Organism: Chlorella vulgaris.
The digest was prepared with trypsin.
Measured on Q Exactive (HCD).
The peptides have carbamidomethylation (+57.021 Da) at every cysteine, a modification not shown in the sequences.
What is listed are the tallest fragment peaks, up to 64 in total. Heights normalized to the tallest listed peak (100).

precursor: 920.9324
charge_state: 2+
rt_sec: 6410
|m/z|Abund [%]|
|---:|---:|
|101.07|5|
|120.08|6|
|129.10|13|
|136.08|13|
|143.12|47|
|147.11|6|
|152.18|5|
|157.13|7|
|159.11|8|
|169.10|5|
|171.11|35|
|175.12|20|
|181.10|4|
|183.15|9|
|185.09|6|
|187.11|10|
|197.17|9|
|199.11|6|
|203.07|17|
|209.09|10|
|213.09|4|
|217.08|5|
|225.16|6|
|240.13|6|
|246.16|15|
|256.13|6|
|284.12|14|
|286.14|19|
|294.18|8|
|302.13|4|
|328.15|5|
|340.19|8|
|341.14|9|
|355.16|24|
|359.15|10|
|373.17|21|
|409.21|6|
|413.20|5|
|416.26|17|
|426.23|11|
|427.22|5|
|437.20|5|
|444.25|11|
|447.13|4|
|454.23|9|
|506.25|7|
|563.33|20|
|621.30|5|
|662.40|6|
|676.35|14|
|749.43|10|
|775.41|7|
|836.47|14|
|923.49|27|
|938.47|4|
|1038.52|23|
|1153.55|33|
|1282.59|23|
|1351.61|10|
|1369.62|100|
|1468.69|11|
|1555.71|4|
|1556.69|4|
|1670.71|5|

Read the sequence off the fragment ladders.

The precursor appears at m/z 920.9324 with charge 2+; its neutral mass is 1839.850 Da.

y ions in order from the C-terminus, measured from water plus a proton (19.018):
y1 175.12: +156.10 = R
y2 246.16: +71.04 = A
y4 416.26: +170.10 = a gap that fits A + V, or G + L/I (order open)
y5 563.33: +147.07 = F
y6 662.40: +99.07 = V
y7 749.43: +87.03 = S
y8 836.47: +87.04 = S
y9 923.49: +87.02 = S
y10 1038.52: +115.03 = D
y11 1153.55: +115.03 = D
y12 1282.59: +129.04 = E
y13 1369.62: +87.03 = S
y14 1468.69: +99.07 = V
End of the y ladder to MH+: 372.17 = possibly W + W

Stepping through the b ions from the N-terminus, beginning from a proton (1.007):
b2 171.11: +170.10 = a gap that fits A + V, or G + L/I (order open)
b3 286.14: +115.03 = D
b4 373.17: +87.03 = S

That gives {170.10}DSVSEDDSSSVF{170.10}AR; these steps do not settle the rest.

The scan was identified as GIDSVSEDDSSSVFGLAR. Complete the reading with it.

The gap of 170.10 is GI, calculated 170.106.
The gap of 170.10 is GL, calculated 170.106.
Total: 1839.849 Da calculated, 1839.850 Da from the precursor.

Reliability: 0.99
What each peak is: y13 = 1369.62, a2 = 143.12, b2 = 171.11, y11 = 1153.55, y9 = 923.49, b4-H2O = 355.16, y10 = 1038.52, y12 = 1282.59, b4 = 373.17, y5 = 563.33, y1 = 175.12, b3 = 286.14, int. DS = 203.07, y4 = 416.26, y2 = 246.16, y8 = 836.47, int. DSV-H2O = 284.12, y14 = 1468.69, int. SV = 187.11, y13-H2O = 1351.61, y7 = 749.43, b5-H2O = 454.23, int. SV-CO = 159.11, imm(F) = 120.08, y6 = 662.40, int. SE = 217.08, int. SV-H2O = 169.10, int. SEDD = 447.13, int. DSV = 302.13